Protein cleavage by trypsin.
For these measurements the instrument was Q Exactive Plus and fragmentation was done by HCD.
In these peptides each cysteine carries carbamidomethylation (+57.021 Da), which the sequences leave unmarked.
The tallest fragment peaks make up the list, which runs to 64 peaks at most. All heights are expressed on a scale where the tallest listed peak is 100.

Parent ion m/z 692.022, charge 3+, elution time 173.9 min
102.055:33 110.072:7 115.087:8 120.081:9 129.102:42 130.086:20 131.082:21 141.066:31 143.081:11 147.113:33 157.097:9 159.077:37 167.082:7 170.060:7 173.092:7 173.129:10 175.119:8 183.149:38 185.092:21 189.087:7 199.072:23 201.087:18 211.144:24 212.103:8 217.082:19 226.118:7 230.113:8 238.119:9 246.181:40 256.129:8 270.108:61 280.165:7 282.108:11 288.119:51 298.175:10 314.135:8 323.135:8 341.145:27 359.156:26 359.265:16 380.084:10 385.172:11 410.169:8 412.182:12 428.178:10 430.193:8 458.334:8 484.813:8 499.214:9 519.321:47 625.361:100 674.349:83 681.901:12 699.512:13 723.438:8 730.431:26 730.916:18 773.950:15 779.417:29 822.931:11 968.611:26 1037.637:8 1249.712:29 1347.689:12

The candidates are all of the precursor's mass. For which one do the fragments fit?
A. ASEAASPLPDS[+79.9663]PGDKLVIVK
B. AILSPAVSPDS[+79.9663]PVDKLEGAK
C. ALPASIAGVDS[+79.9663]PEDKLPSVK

Candidate A.

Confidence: 99%
Annotated peaks: y1 at 147.113 | y2 at 246.181 | y3 at 359.265 | y4 at 458.334 | y6 at 699.512 | y9 at 968.611 | y9++ at 484.813 | y12 at 1347.689 | y12++ at 674.349 | y14++ at 779.417 | y15++ at 822.931 | b2 at 159.077 | b3 at 288.119 | b4 at 359.156 | b5 at 430.193 | y1-H2O at 129.102 | y1-NH3 at 130.086 | y10-H3PO4 at 1037.637 | y10-H3PO4++ at 519.321 | y12-H3PO4 at 1249.712 | y12-H3PO4++ at 625.361 | y13-H3PO4++ at 681.901 | y14-H3PO4++ at 730.431 | y15-H3PO4++ at 773.950 | b2-H2O at 141.066 | b3-H2O at 270.108 | b4-H2O at 341.145 | b5-H2O at 412.182 | b6-H2O at 499.214 | a2 at 131.082 | internal AA-CO at 115.087 | internal AA at 143.081 | internal SP-CO at 157.097 | internal SP-H2O at 167.082 | internal EA-CO at 173.092 | internal PL-CO at 183.149 | internal SP at 185.092 | internal SE-CO at 189.087 | internal SE-H2O at 199.072 | internal EA at 201.087 | internal PL at 211.144 | internal AAS-H2O at 212.103 | internal SE at 217.082 | internal AAS at 230.113 | internal ASP-H2O at 238.119 | internal ASP at 256.129 | internal SPL-H2O at 280.165 | internal SPL at 298.175 | internal PDS[+79.9663] at 380.084 | E immonium at 102.055